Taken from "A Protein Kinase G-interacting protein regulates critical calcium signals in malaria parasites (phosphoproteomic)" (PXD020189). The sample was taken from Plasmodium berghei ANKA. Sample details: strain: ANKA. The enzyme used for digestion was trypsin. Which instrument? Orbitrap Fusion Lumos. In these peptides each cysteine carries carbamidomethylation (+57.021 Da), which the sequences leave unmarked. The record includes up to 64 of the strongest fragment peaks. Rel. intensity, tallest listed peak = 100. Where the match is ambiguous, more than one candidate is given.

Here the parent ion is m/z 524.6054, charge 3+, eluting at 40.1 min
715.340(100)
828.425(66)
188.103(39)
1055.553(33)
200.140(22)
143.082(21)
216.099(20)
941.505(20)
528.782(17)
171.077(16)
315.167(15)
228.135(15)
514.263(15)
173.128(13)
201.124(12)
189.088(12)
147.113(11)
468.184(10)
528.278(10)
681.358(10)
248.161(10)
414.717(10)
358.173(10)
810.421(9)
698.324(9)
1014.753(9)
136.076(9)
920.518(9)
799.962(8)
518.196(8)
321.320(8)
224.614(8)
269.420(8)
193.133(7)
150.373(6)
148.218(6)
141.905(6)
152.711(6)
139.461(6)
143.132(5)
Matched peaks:
  147.113 y1+
  171.077 TS-H2O internal
  173.128 SI-CO internal
  188.103 a2+
  189.088 TS internal
  200.140 IN-CO internal
  201.124 SI internal
  216.099 b2+
  228.135 IN internal
  248.161 y2+
  315.167 SIN internal
  358.173 y6++
  414.717 y7++
  468.184 SNHE internal
  514.263 y4+
  528.278 y9++
  715.340 y6+
  810.421 y7-H2O+
  828.425 y7+
  941.505 y8+
  1055.553 y9+
Candidate sequences:
1) NTTSINIISNHETK - high
Elemental formula: C65H110N20O25
Calculated monoisotopic mass: 1570.7951 Da
Mass error: -0.5 ppm
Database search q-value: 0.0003
Protein match: WD repeat-containing protein, putative (PBANKA_1428300, A0A509B079)
Neutral mass: 1570.794 Da
Stretches of unproven order: N1-T2, T3-I5, S9-N10, H11-E12